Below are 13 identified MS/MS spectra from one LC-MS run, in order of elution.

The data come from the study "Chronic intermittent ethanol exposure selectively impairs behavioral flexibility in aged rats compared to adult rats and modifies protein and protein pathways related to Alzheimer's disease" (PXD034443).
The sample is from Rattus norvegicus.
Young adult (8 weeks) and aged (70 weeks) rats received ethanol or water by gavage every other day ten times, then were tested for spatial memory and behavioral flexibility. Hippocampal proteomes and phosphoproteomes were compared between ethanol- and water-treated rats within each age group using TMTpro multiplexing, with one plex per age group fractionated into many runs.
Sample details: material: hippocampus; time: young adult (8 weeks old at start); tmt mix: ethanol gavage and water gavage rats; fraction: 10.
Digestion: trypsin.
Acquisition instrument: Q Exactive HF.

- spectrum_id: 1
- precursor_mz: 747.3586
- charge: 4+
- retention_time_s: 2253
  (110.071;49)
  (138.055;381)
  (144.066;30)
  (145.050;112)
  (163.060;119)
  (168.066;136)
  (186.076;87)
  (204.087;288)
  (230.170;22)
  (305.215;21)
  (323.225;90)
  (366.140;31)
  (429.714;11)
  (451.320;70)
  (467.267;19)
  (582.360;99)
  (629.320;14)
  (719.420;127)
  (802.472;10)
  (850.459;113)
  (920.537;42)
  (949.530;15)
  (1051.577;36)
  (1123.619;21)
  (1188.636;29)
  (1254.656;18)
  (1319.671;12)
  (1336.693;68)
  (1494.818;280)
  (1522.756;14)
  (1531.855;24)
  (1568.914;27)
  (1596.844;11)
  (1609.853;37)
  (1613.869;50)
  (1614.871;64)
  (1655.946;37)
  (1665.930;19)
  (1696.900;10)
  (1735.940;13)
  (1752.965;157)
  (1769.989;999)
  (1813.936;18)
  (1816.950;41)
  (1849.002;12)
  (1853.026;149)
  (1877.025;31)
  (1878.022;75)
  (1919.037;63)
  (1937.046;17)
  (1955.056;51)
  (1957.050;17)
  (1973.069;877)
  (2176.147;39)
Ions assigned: 451.320 (y1), 582.360 (y2), 719.420 (y3), 850.459 (y4), 949.530 (y5), 920.537 (b6), 1051.577 (b7), 1188.636 (b8), 1319.671 (b9), 138.055 (HexNAc fragment oxonium), 144.066 (HexNAc fragment oxonium), 168.066 (HexNAc-2H2O oxonium), 186.076 (HexNAc-H2O oxonium), 204.087 (HexNAc oxonium), 366.140 (HexHexNAc oxonium), 1769.989 (Y0), 1973.069 (Y1), 2176.147 (Y2), 110.071 (immonium H), 305.215 (whole tag)
Best match: (+304.21)-N(+1216.42)STTLVMHMK(+304.21) (fairly high, 90%)
Modifications: a TMTpro tag on the N-terminus, an N-glycan of composition HexNAc2Hex5 on N1 and a TMTpro tag on K10
Backbone bonds with an ion: 5 of 9
Neutral mass: 2985.405 Da

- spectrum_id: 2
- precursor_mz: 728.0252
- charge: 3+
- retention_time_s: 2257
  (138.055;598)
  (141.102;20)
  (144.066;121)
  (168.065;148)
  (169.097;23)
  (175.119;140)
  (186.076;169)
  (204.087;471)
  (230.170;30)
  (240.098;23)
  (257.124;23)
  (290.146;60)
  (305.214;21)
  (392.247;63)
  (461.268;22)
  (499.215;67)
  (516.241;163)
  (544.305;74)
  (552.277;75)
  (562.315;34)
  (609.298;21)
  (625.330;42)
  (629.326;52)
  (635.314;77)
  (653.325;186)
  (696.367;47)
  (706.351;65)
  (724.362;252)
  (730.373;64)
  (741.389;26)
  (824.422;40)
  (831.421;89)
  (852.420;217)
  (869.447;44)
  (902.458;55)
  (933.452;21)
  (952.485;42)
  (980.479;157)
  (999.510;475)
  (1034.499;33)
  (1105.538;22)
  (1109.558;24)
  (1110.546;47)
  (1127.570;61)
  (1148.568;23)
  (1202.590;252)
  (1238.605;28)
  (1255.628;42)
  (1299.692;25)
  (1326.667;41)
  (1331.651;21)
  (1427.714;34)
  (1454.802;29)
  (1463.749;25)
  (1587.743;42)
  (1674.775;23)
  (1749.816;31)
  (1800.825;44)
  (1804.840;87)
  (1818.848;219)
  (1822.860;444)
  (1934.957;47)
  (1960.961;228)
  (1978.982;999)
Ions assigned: 175.119 (y1), 290.146 (y2), 516.241 (y4), 629.326 (y5), 730.373 (y6), 831.421 (y7), 902.458 (y8), 999.510 (y9), 1127.570 (y10), 1255.628 (y11), 1326.667 (y12), 1427.714 (y13), 1587.743 (y14), 392.247 (b1), 552.277 (b2), 653.325 (b3), 724.362 (b4), 852.420 (b5), 980.479 (b6), 1148.568 (b8), 1463.749 (b11), 499.215 (y4-17), 1109.558 (y10-18), 1110.546 (y10-17), 1238.605 (y11-17), 635.314 (b3-18), 706.351 (b4-18), 625.330 (a3), 696.367 (a4), 824.422 (a5), 952.485 (a6), 138.055 (HexNAc fragment oxonium), 144.066 (HexNAc fragment oxonium), 168.065 (HexNAc-2H2O oxonium), 186.076 (HexNAc-H2O oxonium), 204.087 (HexNAc oxonium), 1978.982 (Y0), 141.102 (int(PA-28)), 169.097 (int(PA)), 257.124 (int(QQ)), 305.214 (whole tag)
Best match: (+304.21)-SC(+57.02)TAQQPATTLPEDR + O-linked sugar of composition HexNAc1 (+203.079 Da) (site open) (fairly high, 90%)
Neutral mass: 2181.054 Da

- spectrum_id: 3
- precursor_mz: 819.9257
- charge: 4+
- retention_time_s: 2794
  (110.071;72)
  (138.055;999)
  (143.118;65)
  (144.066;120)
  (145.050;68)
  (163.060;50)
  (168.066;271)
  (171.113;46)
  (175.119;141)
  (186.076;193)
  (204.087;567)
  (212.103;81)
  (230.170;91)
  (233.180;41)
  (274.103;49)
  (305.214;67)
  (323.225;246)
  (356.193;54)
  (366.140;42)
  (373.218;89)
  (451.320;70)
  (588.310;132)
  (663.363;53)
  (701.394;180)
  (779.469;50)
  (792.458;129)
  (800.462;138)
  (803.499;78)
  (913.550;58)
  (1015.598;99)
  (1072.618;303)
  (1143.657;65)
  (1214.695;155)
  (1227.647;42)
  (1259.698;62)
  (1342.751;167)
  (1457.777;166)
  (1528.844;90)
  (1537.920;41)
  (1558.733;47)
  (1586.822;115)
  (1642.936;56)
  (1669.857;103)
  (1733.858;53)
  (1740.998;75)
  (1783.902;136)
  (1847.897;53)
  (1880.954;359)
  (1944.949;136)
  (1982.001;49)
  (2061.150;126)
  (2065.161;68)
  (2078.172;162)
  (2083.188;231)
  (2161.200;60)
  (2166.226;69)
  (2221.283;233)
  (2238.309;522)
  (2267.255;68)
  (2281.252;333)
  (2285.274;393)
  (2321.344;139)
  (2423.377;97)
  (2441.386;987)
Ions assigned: 175.119 (y1), 373.218 (y3), 588.310 (y5), 701.394 (y6), 800.462 (y7), 913.550 (y8), 1259.698 (y12), 1537.920 (b10), 356.193 (y3-17), 138.055 (HexNAc fragment oxonium), 144.066 (HexNAc fragment oxonium), 168.066 (HexNAc-2H2O oxonium), 186.076 (HexNAc-H2O oxonium), 204.087 (HexNAc oxonium), 366.140 (HexHexNAc oxonium), 2238.309 (Y0), 2441.386 (Y1), 212.103 (int(NP)), 305.214 (whole tag)
Best match: (+304.21)-GK(+304.21)ANSTGTLVITNPTR plus an N-glycan near 1038 Da; its composition is open (fairly high, 90%)
Neutral mass: 3275.674 Da

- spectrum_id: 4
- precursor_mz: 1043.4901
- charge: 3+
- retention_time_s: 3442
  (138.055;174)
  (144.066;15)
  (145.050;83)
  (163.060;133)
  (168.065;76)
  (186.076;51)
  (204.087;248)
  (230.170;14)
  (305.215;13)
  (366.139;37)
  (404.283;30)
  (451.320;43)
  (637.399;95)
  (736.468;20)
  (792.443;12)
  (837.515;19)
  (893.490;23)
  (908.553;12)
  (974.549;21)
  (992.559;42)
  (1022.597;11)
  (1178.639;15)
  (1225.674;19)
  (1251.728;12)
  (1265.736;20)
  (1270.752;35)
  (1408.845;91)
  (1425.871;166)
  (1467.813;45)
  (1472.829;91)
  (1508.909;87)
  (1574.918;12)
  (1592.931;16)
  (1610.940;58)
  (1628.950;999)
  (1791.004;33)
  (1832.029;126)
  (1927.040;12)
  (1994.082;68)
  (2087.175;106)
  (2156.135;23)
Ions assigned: 451.320 (y1), 637.399 (y2), 736.468 (y3), 837.515 (y4), 908.553 (y5), 1022.597 (y6), 404.283 (b1), 138.055 (HexNAc fragment oxonium), 144.066 (HexNAc fragment oxonium), 168.065 (HexNAc-2H2O oxonium), 186.076 (HexNAc-H2O oxonium), 204.087 (HexNAc oxonium), 366.139 (HexHexNAc oxonium), 1425.871 (Y0), 1628.950 (Y1), 1832.029 (Y2), 1994.082 (Y3), 2156.135 (Y4), 305.215 (whole tag)
Best match: (+304.21)-VN(+1702.58)ATVWK(+304.21) (fairly high, 90%)
Modifications: a TMTpro tag on the N-terminus, an N-glycan of composition HexNAc2Hex8 on N2 and a TMTpro tag on K7
Backbone bonds with an ion: 6 of 6
Neutral mass: 3127.448 Da

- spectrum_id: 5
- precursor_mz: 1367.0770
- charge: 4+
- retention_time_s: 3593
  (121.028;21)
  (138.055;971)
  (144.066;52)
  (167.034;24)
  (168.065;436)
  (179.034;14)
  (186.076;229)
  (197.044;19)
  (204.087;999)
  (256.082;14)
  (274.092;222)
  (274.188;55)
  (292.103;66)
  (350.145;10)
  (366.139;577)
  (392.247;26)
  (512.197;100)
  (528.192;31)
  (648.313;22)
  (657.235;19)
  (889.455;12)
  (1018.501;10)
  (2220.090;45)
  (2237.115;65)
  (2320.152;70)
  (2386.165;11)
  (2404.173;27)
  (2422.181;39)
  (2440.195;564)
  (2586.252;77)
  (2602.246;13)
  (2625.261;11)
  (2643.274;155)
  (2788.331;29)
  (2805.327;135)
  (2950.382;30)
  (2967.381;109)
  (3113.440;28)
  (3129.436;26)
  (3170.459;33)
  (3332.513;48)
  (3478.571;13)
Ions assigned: 274.188 (y2), 648.313 (y5), 889.455 (y7), 1018.501 (y8), 392.247 (b1), 138.055 (HexNAc fragment oxonium), 144.066 (HexNAc fragment oxonium), 168.065 (HexNAc-2H2O oxonium), 186.076 (HexNAc-H2O oxonium), 204.087 (HexNAc oxonium), 274.092 (NeuAc-H2O oxonium), 292.103 (NeuAc oxonium), 366.139 (HexHexNAc oxonium), 512.197 (HexHexNAcFuc oxonium), 528.192 (Hex2HexNAc oxonium), 657.235 (HexHexNAcNeuAc oxonium), 2237.115 (Y0), 2440.195 (Y1), 2586.252 (Y1+Fuc), 2643.274 (Y2), 2805.327 (Y3), 2967.381 (Y4), 3129.436 (Y5)
Best match: (+304.21)-SPQSNGTSGVEQIC(+57.02)VDVR carrying about 3227 Da of N-glycan of unsettled composition, taking the precursor as the M+1 isotope peak (fairly high, 90%)
Neutral mass: 5464.279 Da

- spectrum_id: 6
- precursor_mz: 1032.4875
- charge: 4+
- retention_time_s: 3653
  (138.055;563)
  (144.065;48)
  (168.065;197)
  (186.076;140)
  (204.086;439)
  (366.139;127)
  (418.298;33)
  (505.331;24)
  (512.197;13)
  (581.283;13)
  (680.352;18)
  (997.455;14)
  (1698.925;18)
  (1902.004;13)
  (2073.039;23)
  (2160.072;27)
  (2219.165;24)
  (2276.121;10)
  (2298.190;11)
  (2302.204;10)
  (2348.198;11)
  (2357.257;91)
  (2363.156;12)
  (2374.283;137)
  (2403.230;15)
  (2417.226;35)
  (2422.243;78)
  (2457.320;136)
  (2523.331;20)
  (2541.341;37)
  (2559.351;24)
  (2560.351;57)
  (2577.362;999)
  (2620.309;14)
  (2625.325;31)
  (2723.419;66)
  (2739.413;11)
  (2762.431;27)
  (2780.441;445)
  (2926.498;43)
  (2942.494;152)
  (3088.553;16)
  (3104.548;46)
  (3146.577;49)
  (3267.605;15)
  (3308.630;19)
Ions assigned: 581.283 (y4), 680.352 (y5), 997.455 (y8), 418.298 (b1), 505.331 (b2), 138.055 (HexNAc fragment oxonium), 144.065 (HexNAc fragment oxonium), 168.065 (HexNAc-2H2O oxonium), 186.076 (HexNAc-H2O oxonium), 204.086 (HexNAc oxonium), 366.139 (HexHexNAc oxonium), 512.197 (HexHexNAcFuc oxonium), 2374.283 (Y0), 2577.362 (Y1), 2723.419 (Y1+Fuc), 2780.441 (Y2), 2926.498 (Y2+Fuc), 2942.494 (Y3), 3104.548 (Y4)
Best match: (+304.21)-ISPGK(+304.21)NATGMEVGWYR plus an N-glycan near 1753 Da; its composition is open (fairly high, 90%)
Neutral mass: 4125.921 Da

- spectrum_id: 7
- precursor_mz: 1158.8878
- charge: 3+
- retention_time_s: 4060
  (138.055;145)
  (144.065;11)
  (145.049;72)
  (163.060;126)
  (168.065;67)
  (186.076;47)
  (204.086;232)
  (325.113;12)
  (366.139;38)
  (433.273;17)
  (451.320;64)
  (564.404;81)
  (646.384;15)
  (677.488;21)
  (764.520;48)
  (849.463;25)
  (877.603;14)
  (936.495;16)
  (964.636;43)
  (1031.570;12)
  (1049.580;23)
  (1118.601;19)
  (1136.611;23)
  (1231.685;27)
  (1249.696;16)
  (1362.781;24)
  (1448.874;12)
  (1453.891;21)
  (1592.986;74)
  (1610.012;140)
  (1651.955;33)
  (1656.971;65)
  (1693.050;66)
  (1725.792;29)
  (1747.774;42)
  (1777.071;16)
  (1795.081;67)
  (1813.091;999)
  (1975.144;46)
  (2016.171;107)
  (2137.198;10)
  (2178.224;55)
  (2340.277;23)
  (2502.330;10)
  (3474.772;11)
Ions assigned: 451.320 (y1), 564.404 (y2), 677.488 (y3), 764.520 (y4), 877.603 (y5), 964.636 (y6), 433.273 (b1), 646.384 (b3), 138.055 (HexNAc fragment oxonium), 144.065 (HexNAc fragment oxonium), 168.065 (HexNAc-2H2O oxonium), 186.076 (HexNAc-H2O oxonium), 204.086 (HexNAc oxonium), 366.139 (HexHexNAc oxonium), 1610.012 (Y0), 1813.091 (Y1), 2016.171 (Y2), 2178.224 (Y3), 2340.277 (Y4), 2502.330 (Y5)
Best match: (+304.21)-QN(+1864.63)VSLSILK(+304.21) (fairly high, 90%)
Modifications: a TMTpro tag on the N-terminus, an N-glycan of composition HexNAc2Hex9 on N2 and a TMTpro tag on K9
Backbone bonds with an ion: 7 of 8
Neutral mass: 3473.642 Da

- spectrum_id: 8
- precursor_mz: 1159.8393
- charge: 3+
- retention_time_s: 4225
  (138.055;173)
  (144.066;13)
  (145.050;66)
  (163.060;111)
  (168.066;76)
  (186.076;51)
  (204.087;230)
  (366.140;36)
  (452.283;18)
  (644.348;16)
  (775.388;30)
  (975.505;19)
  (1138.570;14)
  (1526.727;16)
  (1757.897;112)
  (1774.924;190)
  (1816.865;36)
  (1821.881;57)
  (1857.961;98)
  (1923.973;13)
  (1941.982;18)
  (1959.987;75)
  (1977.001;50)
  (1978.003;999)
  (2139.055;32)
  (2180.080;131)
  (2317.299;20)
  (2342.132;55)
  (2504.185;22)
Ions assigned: 644.348 (y5), 775.388 (y6), 975.505 (y8), 1138.570 (y9), 452.283 (b1), 138.055 (HexNAc fragment oxonium), 144.066 (HexNAc fragment oxonium), 168.066 (HexNAc-2H2O oxonium), 186.076 (HexNAc-H2O oxonium), 204.087 (HexNAc oxonium), 366.140 (HexHexNAc oxonium), 1774.924 (Y0), 1978.003 (Y1)
Best match: (+304.21)-FAN(+1702.58)YSIMNLQNR (fairly high, 90%)
Modifications: a TMTpro tag on the N-terminus and an N-glycan of composition HexNAc2Hex8 on N3
Backbone bonds with an ion: 5 of 11
Neutral mass: 3476.496 Da

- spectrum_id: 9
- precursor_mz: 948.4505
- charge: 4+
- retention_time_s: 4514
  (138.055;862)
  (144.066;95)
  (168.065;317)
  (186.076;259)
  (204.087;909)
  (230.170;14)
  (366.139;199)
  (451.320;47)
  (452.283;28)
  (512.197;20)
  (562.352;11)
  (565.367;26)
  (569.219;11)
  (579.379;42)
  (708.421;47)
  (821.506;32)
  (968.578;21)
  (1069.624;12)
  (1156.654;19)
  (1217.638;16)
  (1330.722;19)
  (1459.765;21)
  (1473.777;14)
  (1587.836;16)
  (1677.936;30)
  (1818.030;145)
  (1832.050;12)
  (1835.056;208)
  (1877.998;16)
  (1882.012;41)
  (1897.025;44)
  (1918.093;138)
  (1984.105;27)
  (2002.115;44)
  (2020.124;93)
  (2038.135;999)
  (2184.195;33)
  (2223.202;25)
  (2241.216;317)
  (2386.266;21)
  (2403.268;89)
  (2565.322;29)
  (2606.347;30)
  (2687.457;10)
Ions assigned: 451.320 (y1), 579.379 (y2), 708.421 (y3), 821.506 (y4), 968.578 (y5), 1069.624 (y6), 1156.654 (y7), 452.283 (b1), 565.367 (b2), 562.352 (y2-17), 138.055 (HexNAc fragment oxonium), 144.066 (HexNAc fragment oxonium), 168.065 (HexNAc-2H2O oxonium), 186.076 (HexNAc-H2O oxonium), 204.087 (HexNAc oxonium), 366.139 (HexHexNAc oxonium), 512.197 (HexHexNAcFuc oxonium), 1835.056 (Y0), 2038.135 (Y1), 2184.195 (Y1+Fuc), 2241.216 (Y2), 2403.268 (Y3), 2565.322 (Y4)
Best match: (+304.21)-FINSTFLEQK(+304.21) with an N-glycan of about 1956 Da, composition not settled (fairly high, 90%)
Neutral mass: 3789.773 Da

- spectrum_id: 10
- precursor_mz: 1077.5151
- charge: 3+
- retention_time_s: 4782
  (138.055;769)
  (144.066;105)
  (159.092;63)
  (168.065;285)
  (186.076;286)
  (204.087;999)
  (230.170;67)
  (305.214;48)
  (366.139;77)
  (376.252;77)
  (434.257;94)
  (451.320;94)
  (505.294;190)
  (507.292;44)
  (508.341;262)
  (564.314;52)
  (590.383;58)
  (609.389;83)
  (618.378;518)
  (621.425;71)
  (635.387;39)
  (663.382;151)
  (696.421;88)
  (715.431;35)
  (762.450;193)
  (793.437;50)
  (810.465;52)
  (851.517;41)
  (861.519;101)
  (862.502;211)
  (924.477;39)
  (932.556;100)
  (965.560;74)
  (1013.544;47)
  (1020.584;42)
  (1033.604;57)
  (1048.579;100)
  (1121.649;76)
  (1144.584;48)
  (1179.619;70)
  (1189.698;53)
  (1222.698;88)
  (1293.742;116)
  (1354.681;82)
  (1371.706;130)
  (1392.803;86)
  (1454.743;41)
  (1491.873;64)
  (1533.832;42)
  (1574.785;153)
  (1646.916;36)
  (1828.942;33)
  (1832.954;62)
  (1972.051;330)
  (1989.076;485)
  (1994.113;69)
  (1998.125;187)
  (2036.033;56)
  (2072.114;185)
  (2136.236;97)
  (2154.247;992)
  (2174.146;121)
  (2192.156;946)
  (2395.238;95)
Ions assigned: 451.320 (y1), 508.341 (y2), 609.389 (y3), 696.421 (y4), 810.465 (y5), 1371.706 (y9), 434.257 (b1), 505.294 (b2), 618.378 (b3), 715.431 (b4), 862.502 (b5), 1048.579 (b6), 1179.619 (b7), 793.437 (y5-17), 924.477 (y6-17), 1354.681 (y9-17), 590.383 (a3), 1020.584 (a6), 138.055 (HexNAc fragment oxonium), 144.066 (HexNAc fragment oxonium), 168.065 (HexNAc-2H2O oxonium), 186.076 (HexNAc-H2O oxonium), 204.087 (HexNAc oxonium), 366.139 (HexHexNAc oxonium), 1989.076 (Y0), 2192.156 (Y1), 2395.238 (Y2), 159.092 (immonium W), 305.214 (whole tag)
Best match: (+304.21)-EALPFWMN(+1241.45)STGK(+304.21) (fairly high, 90%)
Modifications: a TMTpro tag on the N-terminus, an N-glycan of composition HexNAc3Hex3Fuc1 on N8 and a TMTpro tag on K12
Backbone bonds with an ion: 11 of 11
Neutral mass: 3229.523 Da

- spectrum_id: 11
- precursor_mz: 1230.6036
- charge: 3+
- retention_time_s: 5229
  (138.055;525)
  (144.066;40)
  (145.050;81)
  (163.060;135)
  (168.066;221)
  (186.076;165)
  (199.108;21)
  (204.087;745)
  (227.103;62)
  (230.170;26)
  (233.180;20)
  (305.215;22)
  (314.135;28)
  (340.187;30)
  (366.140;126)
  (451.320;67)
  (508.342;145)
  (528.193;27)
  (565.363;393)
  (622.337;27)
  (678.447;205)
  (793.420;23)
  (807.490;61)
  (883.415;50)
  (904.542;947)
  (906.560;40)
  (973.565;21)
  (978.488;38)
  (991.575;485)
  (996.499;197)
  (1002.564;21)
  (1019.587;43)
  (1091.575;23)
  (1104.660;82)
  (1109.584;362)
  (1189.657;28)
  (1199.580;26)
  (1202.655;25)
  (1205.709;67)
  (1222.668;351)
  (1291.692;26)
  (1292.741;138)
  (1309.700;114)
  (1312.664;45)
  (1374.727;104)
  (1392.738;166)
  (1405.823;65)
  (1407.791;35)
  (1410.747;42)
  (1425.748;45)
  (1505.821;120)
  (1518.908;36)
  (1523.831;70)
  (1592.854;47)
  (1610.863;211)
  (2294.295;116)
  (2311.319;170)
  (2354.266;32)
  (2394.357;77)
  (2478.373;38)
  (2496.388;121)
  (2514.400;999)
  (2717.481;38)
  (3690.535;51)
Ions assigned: 451.320 (y1), 508.342 (y2), 565.363 (y3), 678.447 (y4), 807.490 (y5), 904.542 (y6), 991.575 (y7), 1104.660 (y8), 1205.709 (y9), 1292.741 (y10), 1405.823 (y11), 1518.908 (y12), 793.420 (b4), 1019.587 (b6), 1407.791 (b10), 973.565 (y7-18), 1002.564 (b6-17), 1189.657 (b8-18), 138.055 (HexNAc fragment oxonium), 144.066 (HexNAc fragment oxonium), 168.066 (HexNAc-2H2O oxonium), 186.076 (HexNAc-H2O oxonium), 204.087 (HexNAc oxonium), 366.140 (HexHexNAc oxonium), 528.193 (Hex2HexNAc oxonium), 2311.319 (Y0), 2514.400 (Y1), 2717.481 (Y2), 199.108 (int(PE-28)), 227.103 (int(PE)), 314.135 (int(SPE)), 340.187 (int(PEL)), 305.215 (whole tag)
Best match: (+304.21)-N(+1378.48)C(+57.02)TLLLSTLSPELGGK(+304.21) (fairly high, 90%)
Modifications: a TMTpro tag on the N-terminus, an N-glycan of composition HexNAc2Hex6 on N1, carbamidomethylation on C2 and a TMTpro tag on K16
Backbone bonds with an ion: 12 of 15
Neutral mass: 3688.789 Da

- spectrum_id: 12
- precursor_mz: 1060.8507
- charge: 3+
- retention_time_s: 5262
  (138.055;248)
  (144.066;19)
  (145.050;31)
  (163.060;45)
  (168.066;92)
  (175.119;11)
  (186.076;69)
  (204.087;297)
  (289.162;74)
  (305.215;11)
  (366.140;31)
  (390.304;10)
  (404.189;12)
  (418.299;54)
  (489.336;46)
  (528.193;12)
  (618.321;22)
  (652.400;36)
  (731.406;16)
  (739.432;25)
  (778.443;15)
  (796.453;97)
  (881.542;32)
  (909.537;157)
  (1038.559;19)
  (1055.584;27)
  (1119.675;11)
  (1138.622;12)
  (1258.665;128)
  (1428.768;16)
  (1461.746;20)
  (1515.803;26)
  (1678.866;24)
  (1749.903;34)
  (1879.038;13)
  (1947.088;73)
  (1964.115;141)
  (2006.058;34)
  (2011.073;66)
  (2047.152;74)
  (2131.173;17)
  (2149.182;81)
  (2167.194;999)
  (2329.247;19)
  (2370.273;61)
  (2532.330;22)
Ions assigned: 175.119 (y1), 289.162 (y2), 404.189 (y3), 618.321 (y5), 731.406 (y6), 1055.584 (y9), 418.299 (b1), 489.336 (b2), 652.400 (b3), 739.432 (b4), 796.453 (b5), 909.537 (b6), 1119.675 (b8), 1038.559 (y9-17), 778.443 (b5-18), 390.304 (a1), 881.542 (a6), 138.055 (HexNAc fragment oxonium), 144.066 (HexNAc fragment oxonium), 168.066 (HexNAc-2H2O oxonium), 186.076 (HexNAc-H2O oxonium), 204.087 (HexNAc oxonium), 366.140 (HexHexNAc oxonium), 528.193 (Hex2HexNAc oxonium), 1964.115 (Y0), 2167.194 (Y1), 2370.273 (Y2), 2532.330 (Y3), 305.215 (whole tag)
Best match: (+304.21)-LAYSGIPLN(+1216.42)LTLDNR (fairly high, 90%)
Modifications: a TMTpro tag on the N-terminus and an N-glycan of composition HexNAc2Hex5 on N9
Backbone bonds with an ion: 12 of 14
Neutral mass: 3179.530 Da

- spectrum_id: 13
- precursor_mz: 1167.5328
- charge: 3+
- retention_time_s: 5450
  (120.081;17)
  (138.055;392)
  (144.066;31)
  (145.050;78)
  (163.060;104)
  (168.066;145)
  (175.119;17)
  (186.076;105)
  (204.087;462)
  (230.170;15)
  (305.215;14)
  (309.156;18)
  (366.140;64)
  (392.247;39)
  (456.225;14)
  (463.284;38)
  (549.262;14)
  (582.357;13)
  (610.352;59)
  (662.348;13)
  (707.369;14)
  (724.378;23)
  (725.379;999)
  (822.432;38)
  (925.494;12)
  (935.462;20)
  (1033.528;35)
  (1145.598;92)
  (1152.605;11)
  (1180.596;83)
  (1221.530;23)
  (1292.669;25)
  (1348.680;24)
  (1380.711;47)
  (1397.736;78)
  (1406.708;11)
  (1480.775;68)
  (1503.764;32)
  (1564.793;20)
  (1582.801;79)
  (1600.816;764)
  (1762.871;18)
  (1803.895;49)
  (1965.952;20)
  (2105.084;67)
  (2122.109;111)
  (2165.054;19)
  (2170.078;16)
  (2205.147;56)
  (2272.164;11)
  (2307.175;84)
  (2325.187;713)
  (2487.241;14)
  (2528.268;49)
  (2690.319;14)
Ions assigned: 175.119 (y1), 1397.736 (y12), 392.247 (b1), 463.284 (b2), 610.352 (b3), 725.379 (b4), 822.432 (b5), 1033.528 (b7), 1180.596 (b8), 925.494 (y8-17), 1380.711 (y12-17), 707.369 (b4-18), 582.357 (a3), 1152.605 (a8), 138.055 (HexNAc fragment oxonium), 144.066 (HexNAc fragment oxonium), 168.066 (HexNAc-2H2O oxonium), 186.076 (HexNAc-H2O oxonium), 204.087 (HexNAc oxonium), 366.140 (HexHexNAc oxonium), 2122.109 (Y0), 2325.187 (Y1), 2528.268 (Y2), 2690.319 (Y3), 309.156 (int(PPN)), 456.225 (int(PPNF)), 120.081 (immonium F), 305.215 (whole tag)
Best match: (+304.21)-SAFDPPNFPIC(+57.02)LLGN(+1378.48)R (fairly high, 90%)
Modifications: a TMTpro tag on the N-terminus, carbamidomethylation on C11 and an N-glycan of composition HexNAc2Hex6 on N15
Backbone bonds with an ion: 8 of 15
Neutral mass: 3499.577 Da